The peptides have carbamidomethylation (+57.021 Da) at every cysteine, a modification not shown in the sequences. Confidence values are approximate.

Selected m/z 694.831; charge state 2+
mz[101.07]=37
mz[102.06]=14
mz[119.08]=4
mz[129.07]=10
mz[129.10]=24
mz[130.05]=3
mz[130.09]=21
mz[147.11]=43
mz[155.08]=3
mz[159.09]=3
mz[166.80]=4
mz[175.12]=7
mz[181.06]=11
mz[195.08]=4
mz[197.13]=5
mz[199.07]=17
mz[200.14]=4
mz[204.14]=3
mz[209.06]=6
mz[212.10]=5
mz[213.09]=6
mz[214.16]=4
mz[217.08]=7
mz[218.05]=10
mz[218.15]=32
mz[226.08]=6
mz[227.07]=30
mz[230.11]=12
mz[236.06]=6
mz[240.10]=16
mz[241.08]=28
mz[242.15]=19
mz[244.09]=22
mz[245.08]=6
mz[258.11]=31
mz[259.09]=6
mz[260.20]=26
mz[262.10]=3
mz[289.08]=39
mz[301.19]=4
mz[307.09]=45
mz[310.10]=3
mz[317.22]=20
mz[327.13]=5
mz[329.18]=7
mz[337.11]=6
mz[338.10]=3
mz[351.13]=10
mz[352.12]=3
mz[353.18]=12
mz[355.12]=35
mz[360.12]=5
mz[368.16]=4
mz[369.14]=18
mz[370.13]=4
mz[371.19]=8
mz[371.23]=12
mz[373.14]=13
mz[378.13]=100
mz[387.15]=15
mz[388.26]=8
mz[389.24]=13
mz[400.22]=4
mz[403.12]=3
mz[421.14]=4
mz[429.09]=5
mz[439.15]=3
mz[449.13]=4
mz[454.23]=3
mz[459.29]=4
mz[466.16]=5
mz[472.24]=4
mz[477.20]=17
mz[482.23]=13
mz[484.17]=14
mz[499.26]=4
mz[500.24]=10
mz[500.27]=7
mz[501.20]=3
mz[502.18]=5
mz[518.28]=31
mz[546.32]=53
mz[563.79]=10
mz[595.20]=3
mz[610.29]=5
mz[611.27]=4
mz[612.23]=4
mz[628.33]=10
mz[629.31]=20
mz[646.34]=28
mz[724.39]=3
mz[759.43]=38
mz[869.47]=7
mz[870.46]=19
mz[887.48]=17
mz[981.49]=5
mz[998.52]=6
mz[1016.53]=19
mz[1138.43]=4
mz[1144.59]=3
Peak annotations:
147.11 → y1+
260.20 → y2+
389.24 → y3+
518.28 → y4+
646.34 → y5+
759.43 → y6+
887.48 → y7+
1016.53 → y8+
1144.59 → y9+
245.08 → b2+
373.14 → b3+
502.18 → b4+
129.10 → y1-H2O+
130.09 → y1-NH3+
371.23 → y3-H2O+
500.27 → y4-H2O+
628.33 → y5-H2O+
629.31 → y5-NH3+
869.47 → y7-H2O+
870.46 → y7-NH3+
998.52 → y8-H2O+
563.79 → y9-H2O++
227.07 → b2-H2O+
355.12 → b3-H2O+
484.17 → b4-H2O+
612.23 → b5-H2O+
102.06 → a1+
217.08 → a2+
353.18 → internal-EQL-H2O
369.14 → internal-QEE-H2O
371.19 → internal-EQL
387.15 → internal-QEE
500.24 → internal-LQEE
501.20 → internal-DQEQ
101.07 → Q immonium
Leading candidate: EDQEQLQEEIK (confidence 99%)
Formula: C57H93N15O25
Explained intensity: 45%
Bond coverage: 9 of 10
Protein: A-kinase anchor protein 9 (AKAP9, Q99996)
Measured neutral mass: 1387.647 Da
Order taken from the database: E1-D2

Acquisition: This one is from Homo sapiens. Recorded for this sample: clinical group: histologically normal; time: adult; material: adrenal gland; extract: basic reversed-phase peptide fractionation; method: basic reversed-phase fractionation, LTQ Orbitrap Velos; fraction: 21. Peptides were generated by digestion with trypsin. Fragmentation method: HCD.